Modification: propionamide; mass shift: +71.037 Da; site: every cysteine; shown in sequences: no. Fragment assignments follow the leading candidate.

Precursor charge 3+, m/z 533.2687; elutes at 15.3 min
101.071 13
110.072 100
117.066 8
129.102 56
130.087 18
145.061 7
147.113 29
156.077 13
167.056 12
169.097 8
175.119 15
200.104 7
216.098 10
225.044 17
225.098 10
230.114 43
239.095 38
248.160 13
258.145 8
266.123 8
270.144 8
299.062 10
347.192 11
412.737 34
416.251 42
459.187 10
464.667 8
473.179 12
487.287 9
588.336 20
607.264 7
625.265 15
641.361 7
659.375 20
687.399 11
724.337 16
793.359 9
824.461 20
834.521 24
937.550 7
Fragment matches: 147.11: y1; 248.16: y2; 416.25: y4; 487.29: y5; 588.34: y6; 659.38: y7; 145.06: b2; 216.10: b3; 625.27: b8; 724.34: b9; 129.10: y1-H2O; 130.09: y1-NH3; 641.36: y7-H2O; 225.10: b6-H2O^2; 607.26: b8-H2O; 793.36: b10-H2O; 117.07: a2; 169.10: internal-AP; 200.10: internal-QA; 258.15: internal-SAV; 270.14: internal-TAP; 101.07: immonium Q; 110.07: immonium H
Call: GSAGGHSAVSQATAPATK
Estimated probability: 0.99
Calculated monoisotopic mass: 1596.7856 Da
Backbone bonds with an ion: 10 of 17
Order not fixed by the main ion series: G1-S2, G4-A8, S10-Q11, P15-A16

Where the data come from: Enzyme used for proteolysis: trypsin. Measurements were performed with Q Exactive as the instrument.